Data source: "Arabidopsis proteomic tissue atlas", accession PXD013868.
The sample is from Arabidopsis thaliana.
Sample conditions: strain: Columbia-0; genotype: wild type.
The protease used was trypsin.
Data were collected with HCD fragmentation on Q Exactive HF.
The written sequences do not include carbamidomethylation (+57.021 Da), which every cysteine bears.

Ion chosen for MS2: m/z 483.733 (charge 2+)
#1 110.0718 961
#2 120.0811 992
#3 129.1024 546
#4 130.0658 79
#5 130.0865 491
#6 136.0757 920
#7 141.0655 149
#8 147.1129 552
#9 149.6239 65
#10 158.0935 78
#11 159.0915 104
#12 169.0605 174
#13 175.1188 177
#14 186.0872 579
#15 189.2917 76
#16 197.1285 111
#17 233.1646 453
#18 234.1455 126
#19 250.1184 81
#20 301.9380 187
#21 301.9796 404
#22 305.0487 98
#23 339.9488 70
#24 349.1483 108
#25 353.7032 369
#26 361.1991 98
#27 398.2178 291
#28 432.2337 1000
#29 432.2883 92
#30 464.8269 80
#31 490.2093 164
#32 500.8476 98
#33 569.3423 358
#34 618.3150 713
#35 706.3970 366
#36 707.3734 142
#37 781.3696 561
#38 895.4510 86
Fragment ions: {"175.1188": "y1 +R", "361.1991": "y2 +W", "432.2337": "y3 +A", "618.3150": "y4 +W", "781.3696": "y5 +Y", "186.0872": "b2 +AN", "349.1483": "b3 +Y", "169.0605": "b2-NH3", "158.0935": "a2", "136.0757": "imm. Y", "159.0915": "imm. W"}
Candidate peptides: {"ANYWAWR": "98%"}
Elemental formula: C47H59N13O10; Share of listed intensity explained: 38%; Bond coverage: 5 of 6; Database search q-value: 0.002; Neutral mass: 965.451 Da; Residues whose order the peaks leave open: A1-N2